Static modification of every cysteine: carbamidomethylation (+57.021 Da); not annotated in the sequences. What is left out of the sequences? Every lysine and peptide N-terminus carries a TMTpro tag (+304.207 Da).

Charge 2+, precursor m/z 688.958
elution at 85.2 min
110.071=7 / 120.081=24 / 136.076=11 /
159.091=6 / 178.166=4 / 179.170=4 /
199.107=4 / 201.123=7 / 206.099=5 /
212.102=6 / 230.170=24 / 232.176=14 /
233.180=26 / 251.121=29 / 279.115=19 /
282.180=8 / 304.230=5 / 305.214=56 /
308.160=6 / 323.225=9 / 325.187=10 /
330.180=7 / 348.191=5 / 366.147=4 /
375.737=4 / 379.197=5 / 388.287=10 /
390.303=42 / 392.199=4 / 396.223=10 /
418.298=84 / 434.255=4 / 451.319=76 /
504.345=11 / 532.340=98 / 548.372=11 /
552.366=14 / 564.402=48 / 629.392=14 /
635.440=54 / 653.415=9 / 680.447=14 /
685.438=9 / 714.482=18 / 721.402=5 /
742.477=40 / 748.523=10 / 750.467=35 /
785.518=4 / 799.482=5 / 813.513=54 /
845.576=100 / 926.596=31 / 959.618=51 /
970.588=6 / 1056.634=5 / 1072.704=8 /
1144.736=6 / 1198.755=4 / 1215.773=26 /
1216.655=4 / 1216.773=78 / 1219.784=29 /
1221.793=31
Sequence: INPLALK
Estimated probability: 0.99
Calculated monoisotopic mass: 1375.9048 Da
Share of listed intensity explained: 61%
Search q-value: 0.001
From protein: Apolipoprotein B-100 (APOB, P04114)
Location: 2819-2825
Peaks accounted for:
y1 451.319
y2 564.402
y3 635.440
y4 748.523
y5 845.576
y6 959.618
b1 418.298
b2 532.340
b3 629.392
b4 742.477
b5 813.513
b6 926.596
a1 390.303
a2 504.345
a4 714.482
a5 785.518
p-NH3^2+ 680.447
internal NP 212.102
internal PLA 282.180
internal NPL 325.187
internal NPLA 396.223
intact tag 305.214

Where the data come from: Material from Homo sapiens was analysed. Peptides were produced with trypsin as the protease. The instrument in this experiment was Orbitrap Exploris 480; ions were fragmented by HCD.